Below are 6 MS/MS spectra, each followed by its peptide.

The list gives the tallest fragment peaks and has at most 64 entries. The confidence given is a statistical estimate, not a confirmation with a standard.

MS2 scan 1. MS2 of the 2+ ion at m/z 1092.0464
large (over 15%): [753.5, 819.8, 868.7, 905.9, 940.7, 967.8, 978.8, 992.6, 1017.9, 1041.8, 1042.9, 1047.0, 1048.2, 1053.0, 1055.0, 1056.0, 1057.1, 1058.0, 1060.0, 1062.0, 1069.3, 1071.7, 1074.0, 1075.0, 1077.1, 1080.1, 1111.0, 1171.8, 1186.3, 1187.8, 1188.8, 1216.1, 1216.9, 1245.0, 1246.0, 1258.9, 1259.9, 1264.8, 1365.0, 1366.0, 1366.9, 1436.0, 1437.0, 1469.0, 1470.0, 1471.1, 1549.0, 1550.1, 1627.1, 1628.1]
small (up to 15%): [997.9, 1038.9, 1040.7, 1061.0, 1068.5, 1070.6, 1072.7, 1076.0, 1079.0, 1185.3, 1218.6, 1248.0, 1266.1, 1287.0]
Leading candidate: LMQAIGTPLAGYVDAYNETR
ID confidence: very likely, 90%
Ion assignments: y6 753.5, y7 868.7, y8 967.8, b10-18 978.8, y10 1187.8, y10 M+1 1188.8, y11 1258.9, y11 M+1 1259.9, y13 1469.0, y13 M+1 1470.0, y15 1627.1, y15 M+1 1628.1

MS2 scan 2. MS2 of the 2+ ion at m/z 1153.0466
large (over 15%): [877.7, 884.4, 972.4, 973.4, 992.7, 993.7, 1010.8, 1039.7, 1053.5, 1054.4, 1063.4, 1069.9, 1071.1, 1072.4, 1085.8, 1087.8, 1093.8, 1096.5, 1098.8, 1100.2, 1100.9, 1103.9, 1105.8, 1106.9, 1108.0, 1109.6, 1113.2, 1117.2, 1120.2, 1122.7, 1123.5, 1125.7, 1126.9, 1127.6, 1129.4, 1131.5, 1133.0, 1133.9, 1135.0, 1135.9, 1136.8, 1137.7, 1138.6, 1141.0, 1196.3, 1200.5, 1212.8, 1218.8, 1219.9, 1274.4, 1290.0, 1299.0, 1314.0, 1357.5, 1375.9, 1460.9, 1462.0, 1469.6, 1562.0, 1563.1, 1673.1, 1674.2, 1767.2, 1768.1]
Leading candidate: VETIDWTGGQILDNDSAEDVK
ID confidence: very likely, 90%
Ion assignments: y8 877.7, y9 992.7, y9 M+1 993.7, b10 1087.8, y20^2 1103.9, y10 1105.8, y10 M+1 1106.9, y11 1218.8, y11 M+1 1219.9, b12 1314.0, y14 1460.9, y14 M+1 1462.0, y15 1562.0, y15 M+1 1563.1

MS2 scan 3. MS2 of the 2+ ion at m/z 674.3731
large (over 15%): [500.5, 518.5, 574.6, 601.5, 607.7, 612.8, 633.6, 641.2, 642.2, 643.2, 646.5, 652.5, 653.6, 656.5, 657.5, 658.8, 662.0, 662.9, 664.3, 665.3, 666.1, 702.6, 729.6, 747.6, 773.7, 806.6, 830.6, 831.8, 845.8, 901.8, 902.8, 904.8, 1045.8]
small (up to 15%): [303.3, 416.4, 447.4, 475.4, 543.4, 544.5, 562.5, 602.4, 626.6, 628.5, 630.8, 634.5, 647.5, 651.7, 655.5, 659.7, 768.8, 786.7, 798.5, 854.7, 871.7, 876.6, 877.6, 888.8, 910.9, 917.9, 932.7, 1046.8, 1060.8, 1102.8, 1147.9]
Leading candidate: TVFVAGATGQIGAR
ID confidence: near certain, 99%
Ion assignments: y3 303.3, y4 416.4, b4 447.4, b5-18 500.5, b5 518.5, y5 544.5, y12^2 574.6, y6 601.5, y6 M+1 602.4, b7-18 628.5, b7 646.5, prec-18^2 665.3, y7 702.6, b8-18 729.6, b8 747.6, y8 773.7, b9-18 786.7, y9 830.6, y9 M+1 831.8, y10 901.8, y10 M+1 902.8, b10 932.7, b11 1045.8, b11 M+1 1046.8, b12 1102.8, y12 1147.9

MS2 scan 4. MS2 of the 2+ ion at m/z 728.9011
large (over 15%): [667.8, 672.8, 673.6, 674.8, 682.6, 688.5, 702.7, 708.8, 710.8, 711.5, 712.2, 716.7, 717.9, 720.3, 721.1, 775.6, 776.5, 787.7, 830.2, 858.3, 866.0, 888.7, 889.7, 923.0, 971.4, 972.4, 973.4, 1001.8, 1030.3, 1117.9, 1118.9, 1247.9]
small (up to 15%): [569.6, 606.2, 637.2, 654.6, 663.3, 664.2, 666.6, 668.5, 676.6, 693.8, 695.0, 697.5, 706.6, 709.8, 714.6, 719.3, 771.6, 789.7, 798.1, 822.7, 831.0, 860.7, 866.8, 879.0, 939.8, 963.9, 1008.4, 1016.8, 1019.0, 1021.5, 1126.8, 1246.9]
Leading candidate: LPETQLTVEDLAK
ID confidence: near certain, 99%
Ion assignments: b5 569.6, y12^2 672.8, b6 682.6, prec-18^2 720.3, y7 775.6, y7 M+1 776.5, y8 888.7, y9 1016.8, y10 1117.9, y10 M+1 1118.9, b10 1126.8, y11 1246.9

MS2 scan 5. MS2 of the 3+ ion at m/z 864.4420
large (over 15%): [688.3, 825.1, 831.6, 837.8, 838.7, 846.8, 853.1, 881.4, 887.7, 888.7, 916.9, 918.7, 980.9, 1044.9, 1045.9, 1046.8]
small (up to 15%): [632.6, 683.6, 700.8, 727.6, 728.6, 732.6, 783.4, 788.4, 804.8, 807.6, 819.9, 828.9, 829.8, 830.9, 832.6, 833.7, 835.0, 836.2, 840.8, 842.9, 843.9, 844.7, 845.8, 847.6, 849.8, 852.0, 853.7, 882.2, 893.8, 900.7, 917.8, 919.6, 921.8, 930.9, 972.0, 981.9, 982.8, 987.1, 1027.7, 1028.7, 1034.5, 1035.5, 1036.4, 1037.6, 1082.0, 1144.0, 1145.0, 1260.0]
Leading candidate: EEFLIQASPSDPENFPFIVLGNK
ID confidence: very likely, 90%
Ion assignments: b5 632.6, y12^2 688.3, b7 831.6, b7 M+1 832.6, y15^2 837.8, b15^2 853.1, y16^2 881.4, y8 887.7, y8 M+1 888.7, b8-18 900.7, y17^2 916.9, b8 918.7, b8 M+1 919.6, y18^2 980.9

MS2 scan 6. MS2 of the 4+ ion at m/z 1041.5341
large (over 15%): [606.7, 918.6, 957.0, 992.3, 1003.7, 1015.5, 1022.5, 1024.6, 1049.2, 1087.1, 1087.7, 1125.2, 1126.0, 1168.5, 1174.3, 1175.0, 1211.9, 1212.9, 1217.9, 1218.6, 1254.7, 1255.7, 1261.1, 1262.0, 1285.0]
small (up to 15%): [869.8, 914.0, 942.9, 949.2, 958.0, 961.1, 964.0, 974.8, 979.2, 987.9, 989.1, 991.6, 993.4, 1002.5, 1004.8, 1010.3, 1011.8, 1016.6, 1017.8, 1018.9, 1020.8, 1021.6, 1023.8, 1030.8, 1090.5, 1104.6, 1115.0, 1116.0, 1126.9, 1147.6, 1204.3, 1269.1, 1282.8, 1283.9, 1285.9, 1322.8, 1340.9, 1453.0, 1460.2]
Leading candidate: AELAEMFNNPQSILLEALHSAGYSGPIGHPLLASESALSK
ID confidence: very likely, 90%
Ion assignments: b9-18 1002.5, b31^3 or y32^3 1087.1, y22^2 1090.5, b25^2 1322.8

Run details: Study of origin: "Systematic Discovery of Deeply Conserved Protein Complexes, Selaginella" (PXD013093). The sample under study is from Selaginella moellendorffii. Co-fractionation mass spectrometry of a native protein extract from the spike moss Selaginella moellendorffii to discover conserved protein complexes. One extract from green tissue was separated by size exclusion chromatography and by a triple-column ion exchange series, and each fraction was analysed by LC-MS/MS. The sample: run type: fraction series; material: green tissue; extract: native protein extract, size exclusion chromatography; fraction: SEC fraction 20. The peptides result from digestion with trypsin. Run on Orbitrap Fusion Lumos. Fragments were measured at unit resolution, so match them within 0.5 m/z.